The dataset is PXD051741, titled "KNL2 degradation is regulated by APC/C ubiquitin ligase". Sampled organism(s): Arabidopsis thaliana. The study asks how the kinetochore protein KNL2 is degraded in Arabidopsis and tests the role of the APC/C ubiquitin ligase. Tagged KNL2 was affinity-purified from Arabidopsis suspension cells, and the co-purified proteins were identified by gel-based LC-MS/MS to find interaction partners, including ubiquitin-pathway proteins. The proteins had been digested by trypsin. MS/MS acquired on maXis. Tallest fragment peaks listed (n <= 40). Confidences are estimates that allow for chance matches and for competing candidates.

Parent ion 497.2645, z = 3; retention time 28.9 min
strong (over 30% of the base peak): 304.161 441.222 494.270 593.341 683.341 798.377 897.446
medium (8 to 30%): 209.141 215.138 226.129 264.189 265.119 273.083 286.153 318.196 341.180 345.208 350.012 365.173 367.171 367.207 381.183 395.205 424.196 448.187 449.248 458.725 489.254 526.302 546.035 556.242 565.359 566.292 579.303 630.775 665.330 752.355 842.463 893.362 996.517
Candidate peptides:
1) GVTHVVVDEIHER: 0.99
Peaks accounted for: 304.16 (y2) | 441.22 (y3) | 683.34 (y5) | 798.38 (y6) | 897.45 (y7) | 996.52 (y8) | 395.21 (b4) | 494.27 (b5) | 593.34 (b6) | 286.15 (y2-H2O) | 424.20 (y3-NH3) | 665.33 (y5-H2O) | 367.21 (a4)